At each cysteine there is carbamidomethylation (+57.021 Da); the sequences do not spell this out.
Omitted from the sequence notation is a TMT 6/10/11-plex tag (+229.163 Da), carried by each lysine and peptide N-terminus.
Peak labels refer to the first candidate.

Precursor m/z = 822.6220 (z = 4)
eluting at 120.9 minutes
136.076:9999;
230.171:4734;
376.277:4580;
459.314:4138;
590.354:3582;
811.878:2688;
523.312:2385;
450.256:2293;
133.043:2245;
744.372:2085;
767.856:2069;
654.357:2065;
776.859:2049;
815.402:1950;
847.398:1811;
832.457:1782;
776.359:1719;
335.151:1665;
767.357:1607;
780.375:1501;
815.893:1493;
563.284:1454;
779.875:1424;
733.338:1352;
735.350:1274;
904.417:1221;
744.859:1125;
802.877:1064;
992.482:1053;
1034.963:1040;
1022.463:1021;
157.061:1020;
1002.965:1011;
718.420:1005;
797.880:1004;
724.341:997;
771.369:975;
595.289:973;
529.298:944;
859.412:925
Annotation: 376.277 -> y1 +K | 523.312 -> y2 +M(ox) | 654.357 -> y3 +M | 595.289 -> b7²⁺ | 776.359 -> b11²⁺ | 811.878 -> b12²⁺ +A | 847.398 -> b13²⁺ +A | 1034.963 -> b17²⁺ | 459.314 -> y2-CH4SO | 590.354 -> y3-CH4SO | 832.457 -> y5-CH4SO | 992.482 -> y6-CH4SO | 767.357 -> b11-H2O²⁺ | 767.856 -> b11-NH3²⁺ | 802.877 -> b12-H2O²⁺ | 133.043 -> immonium C(cam) | 136.076 -> immonium Y | 230.171 -> tag ion | 776.859 -> b11²⁺ 13C
Proposed sequence: FERQHM(ox)DSSTSAASSSNYCNQMM(ox)K
Match probability: 85%
Not ruled out: something else - 15%
Modifications: oxidation on M6 and oxidation on M23
Species: Bos taurus
Residues whose order the peaks leave open: F1-D7, S8-S11, S14-N17, Y18-Q21

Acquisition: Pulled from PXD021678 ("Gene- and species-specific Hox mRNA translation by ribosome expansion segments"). Sample source (organism): Mus musculus. Sample conditions: strain: C3H/10T1/2; material: cell lysate; extract: 4xS1m aptamer RNA pulldown, RNase A eluate. Protein cleavage by trypsin. Note that the data were acquired on LTQ Orbitrap Elite with HCD fragmentation.